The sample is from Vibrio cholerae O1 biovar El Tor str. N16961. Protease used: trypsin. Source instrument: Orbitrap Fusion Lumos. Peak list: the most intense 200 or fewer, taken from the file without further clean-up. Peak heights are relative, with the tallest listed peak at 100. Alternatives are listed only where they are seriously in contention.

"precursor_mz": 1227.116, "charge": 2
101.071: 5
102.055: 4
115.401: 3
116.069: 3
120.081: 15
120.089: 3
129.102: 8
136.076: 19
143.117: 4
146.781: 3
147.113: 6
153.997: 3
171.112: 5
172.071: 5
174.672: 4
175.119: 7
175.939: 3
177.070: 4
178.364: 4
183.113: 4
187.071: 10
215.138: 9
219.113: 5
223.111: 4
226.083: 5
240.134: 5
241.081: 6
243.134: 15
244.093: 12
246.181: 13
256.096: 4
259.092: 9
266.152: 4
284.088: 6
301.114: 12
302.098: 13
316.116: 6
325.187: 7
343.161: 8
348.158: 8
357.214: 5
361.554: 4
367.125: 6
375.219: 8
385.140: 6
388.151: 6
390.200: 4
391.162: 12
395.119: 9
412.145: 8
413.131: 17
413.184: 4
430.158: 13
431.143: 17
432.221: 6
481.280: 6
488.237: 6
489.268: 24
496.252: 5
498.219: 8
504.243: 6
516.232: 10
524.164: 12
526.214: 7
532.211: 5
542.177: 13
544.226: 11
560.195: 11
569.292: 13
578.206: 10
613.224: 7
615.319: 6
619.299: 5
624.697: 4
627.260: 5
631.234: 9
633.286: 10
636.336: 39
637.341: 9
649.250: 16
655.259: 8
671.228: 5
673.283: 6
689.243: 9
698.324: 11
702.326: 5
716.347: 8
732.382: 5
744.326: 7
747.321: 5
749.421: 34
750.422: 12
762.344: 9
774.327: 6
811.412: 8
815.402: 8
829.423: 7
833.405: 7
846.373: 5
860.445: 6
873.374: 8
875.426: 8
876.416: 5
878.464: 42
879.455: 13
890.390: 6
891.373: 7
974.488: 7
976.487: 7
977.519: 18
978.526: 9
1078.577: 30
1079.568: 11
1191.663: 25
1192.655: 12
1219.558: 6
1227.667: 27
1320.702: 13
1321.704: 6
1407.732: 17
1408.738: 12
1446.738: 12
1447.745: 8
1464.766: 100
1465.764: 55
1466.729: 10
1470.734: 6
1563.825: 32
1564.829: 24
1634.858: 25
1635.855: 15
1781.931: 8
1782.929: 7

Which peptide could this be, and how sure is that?
LENGEEFAVGSELTVELFNEVK
Certainty: highly likely, 90%

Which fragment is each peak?
- Imm-E, 102.06
- Imm-F, 120.08
- y1-H2O, 129.10
- internal-AV-CO, 143.12
- y1, 147.11
- internal-AV, 171.11
- internal-NG, 172.07
- internal-GE, 187.07
- a2, 215.14
- internal-FA, 219.11
- internal-EN-H2O, 226.08
- internal-EE-H2O, 241.08
- b2, 243.13
- internal-EN, 244.09
- y2, 246.18
- internal-EE, 259.09
- internal-ENG, 301.11
- internal-GEE, 316.12
- internal-NEV, 343.16
- internal-EFA, 348.16
- y3-H2O, 357.21
- y3, 375.22
- internal-ELF, 390.20
- internal-FNE, 391.16
- internal-ENGE, 430.16
- y4, 489.27
- internal-ELFN, 504.24
- b5-NH3, 526.21
- y5, 636.34
- y5 isotope, 637.34
- b6-NH3, 655.26
- y6, 749.42
- y6 isotope, 750.42
- y7-H2O, 860.45
- y7, 878.46
- b8, 890.39
- y8, 977.52
- y8 isotope, 978.53
- y9, 1078.58
- y10, 1191.66
- y11, 1320.70
- y11 isotope, 1321.70
- y12, 1407.73
- y12 isotope, 1408.74
- y13-H2O, 1446.74
- y13-H2O isotope, 1447.75
- y13, 1464.77
- y13 isotope, 1465.76
- y14, 1563.83
- y14 isotope, 1564.83
- y15, 1634.86
- y15 isotope, 1635.86
- y16, 1781.93
- y16 isotope, 1782.93

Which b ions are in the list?
b2 and b8.

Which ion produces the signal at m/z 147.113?
It is y1 at m/z 147.113: the last residue (K), charge 1+.